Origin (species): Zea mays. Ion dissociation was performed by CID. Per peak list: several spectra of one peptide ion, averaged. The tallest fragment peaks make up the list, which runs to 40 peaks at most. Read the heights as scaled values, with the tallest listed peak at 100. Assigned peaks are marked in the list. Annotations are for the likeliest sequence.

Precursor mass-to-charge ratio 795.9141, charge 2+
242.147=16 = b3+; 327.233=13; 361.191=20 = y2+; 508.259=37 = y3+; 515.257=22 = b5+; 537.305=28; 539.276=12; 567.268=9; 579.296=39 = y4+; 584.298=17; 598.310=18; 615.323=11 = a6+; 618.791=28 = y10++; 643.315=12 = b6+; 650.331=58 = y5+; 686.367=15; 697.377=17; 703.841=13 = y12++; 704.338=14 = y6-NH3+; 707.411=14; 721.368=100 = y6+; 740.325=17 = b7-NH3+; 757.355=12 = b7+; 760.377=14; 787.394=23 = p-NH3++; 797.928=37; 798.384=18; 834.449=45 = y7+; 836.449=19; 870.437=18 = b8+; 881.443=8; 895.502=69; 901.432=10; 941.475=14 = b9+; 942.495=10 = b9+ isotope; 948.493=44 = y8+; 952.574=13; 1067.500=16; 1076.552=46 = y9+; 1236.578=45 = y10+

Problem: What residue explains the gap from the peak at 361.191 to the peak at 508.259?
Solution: Gap 147.068: phenylalanine (F), residue mass 147.068.

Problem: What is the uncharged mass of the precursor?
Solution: Neutral mass: 1589.814 Da; formula: (m/z − 1.00728) × 2.

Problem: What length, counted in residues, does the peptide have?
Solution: Length: 14 residues.

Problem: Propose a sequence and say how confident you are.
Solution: ALGLC[+57.0215]QNLAAAFWR
Confidence: confident

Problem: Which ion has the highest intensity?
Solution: The identity of the m/z 721.368 peak is y6+: the last 6 residues (AAAFWR), charge 1+.